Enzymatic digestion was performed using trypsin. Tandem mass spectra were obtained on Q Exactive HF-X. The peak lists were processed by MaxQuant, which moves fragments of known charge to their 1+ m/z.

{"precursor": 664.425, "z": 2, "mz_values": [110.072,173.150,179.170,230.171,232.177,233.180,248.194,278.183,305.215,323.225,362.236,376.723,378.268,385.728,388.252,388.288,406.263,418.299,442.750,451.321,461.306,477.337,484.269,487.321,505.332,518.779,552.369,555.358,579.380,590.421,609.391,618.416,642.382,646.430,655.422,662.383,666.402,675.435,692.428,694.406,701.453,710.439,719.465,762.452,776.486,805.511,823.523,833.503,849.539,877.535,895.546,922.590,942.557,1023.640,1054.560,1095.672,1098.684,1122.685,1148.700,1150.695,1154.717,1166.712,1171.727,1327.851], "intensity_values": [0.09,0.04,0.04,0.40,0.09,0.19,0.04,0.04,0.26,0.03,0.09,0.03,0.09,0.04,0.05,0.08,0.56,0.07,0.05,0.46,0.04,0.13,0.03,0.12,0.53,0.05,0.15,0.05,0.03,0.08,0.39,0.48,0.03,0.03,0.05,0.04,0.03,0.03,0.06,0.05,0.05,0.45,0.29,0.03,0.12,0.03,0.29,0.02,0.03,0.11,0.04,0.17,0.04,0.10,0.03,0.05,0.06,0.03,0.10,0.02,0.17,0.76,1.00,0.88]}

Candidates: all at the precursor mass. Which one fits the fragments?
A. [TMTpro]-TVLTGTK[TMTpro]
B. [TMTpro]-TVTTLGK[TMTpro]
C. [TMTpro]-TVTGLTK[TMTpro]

Answer: A
Per candidate, the matched b and y ions number 12 for A, 6 for B and 8 for C.

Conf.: 0.99
Fragment assignments: {"intact tag": 305.215, "a1": 378.268, "b1": 406.263, "y1": 451.321, "a2": 477.337, "b2-H2O": 487.321, "b2": 505.332, "y2": 552.369, "a3": 590.421, "y3": 609.391, "b3": 618.416, "precursor-H2O++": 655.422, "y4-H2O": 692.428, "b4-H2O": 701.453, "y4": 710.439, "b4": 719.465, "b5": 776.486, "y5-H2O": 805.511, "y5": 823.523, "a6": 849.539, "b6": 877.535, "y6": 922.590, "precursor": 1327.851}